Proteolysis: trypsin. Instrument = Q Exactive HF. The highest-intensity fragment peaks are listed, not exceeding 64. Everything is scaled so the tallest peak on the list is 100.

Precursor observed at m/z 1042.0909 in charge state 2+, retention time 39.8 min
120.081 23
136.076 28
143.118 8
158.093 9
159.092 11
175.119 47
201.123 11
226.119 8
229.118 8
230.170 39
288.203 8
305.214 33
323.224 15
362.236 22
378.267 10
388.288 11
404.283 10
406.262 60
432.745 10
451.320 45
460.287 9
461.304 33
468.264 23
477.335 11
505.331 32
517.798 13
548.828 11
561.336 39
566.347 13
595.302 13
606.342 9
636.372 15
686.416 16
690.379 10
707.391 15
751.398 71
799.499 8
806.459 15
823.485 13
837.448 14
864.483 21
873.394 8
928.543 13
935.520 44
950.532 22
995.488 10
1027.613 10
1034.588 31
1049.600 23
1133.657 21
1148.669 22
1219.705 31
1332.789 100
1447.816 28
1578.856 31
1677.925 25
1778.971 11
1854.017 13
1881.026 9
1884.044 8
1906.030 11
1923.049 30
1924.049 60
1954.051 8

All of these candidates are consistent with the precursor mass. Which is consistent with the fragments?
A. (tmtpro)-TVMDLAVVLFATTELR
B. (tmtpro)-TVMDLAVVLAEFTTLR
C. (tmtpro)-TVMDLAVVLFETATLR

Answer: C
Match counts for b and y ions: 20 for A, 19 for B and 22 for C.

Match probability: 99%
Ion assignments: 120.081 immonium F; 158.093 y1-NH3; 175.119 y1; 201.123 internal DL-CO; 229.118 internal DL; 288.203 y2; 305.214 tag ion; 378.267 a1; 406.262 b1; 460.287 y4; 477.335 a2; 505.331 b2; 561.336 y5; 636.372 b3; 690.379 y6; 751.398 b4; 837.448 y7; 864.483 b5; 935.520 b6; 950.532 y8; 1034.588 b7; 1049.600 y9; 1133.657 b8; 1148.669 y10; 1219.705 y11; 1332.789 y12; 1447.816 y13; 1578.856 y14; 1677.925 y15